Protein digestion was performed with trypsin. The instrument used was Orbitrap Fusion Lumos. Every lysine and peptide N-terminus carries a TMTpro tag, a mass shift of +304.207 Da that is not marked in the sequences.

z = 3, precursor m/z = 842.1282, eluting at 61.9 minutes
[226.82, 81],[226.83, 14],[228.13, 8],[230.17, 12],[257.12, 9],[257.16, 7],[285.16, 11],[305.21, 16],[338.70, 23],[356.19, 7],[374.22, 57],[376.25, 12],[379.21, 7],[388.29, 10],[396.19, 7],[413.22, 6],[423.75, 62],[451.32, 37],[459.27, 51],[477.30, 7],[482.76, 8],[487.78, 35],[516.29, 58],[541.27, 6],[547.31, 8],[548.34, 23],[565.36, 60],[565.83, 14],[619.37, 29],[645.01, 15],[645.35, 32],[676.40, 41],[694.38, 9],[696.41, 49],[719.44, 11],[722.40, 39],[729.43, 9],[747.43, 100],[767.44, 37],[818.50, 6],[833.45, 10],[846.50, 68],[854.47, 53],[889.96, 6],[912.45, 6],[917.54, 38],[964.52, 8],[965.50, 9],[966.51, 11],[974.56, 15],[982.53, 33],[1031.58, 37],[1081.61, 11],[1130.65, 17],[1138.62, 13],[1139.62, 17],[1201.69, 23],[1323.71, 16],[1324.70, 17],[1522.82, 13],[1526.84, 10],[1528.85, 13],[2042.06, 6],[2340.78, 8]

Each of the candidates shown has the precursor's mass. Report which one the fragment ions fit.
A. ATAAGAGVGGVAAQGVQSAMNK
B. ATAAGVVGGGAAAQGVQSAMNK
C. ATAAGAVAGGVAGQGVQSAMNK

C, ATAAGAVAGGVAGQGVQSAMNK.

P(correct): 99%
Assignments: 228.13 VQ internal, 257.12 AGQ internal, 285.16 QGV internal, 305.21 whole tag, 356.19 VAGQ internal, 376.25 b1, 413.22 QGVQ internal, 451.32 y1, 477.30 b2, 482.76 y6-H2O 2+, 548.34 b3, 565.36 y2, 619.37 b4, 676.40 b5, 696.41 y3, 719.44 a6, 747.43 b6, 767.44 y4, 846.50 b7, 854.47 y5, 917.54 b8, 964.52 y6-H2O, 965.50 y6-NH3, 966.51 y6-NH3 iso1, 974.56 b9, 982.53 y6, 1031.58 b10, 1081.61 y7, 1130.65 b11, 1138.62 y8, 1139.62 y8 iso1, 1201.69 b12, 1323.71 y10, 1324.70 y10 iso1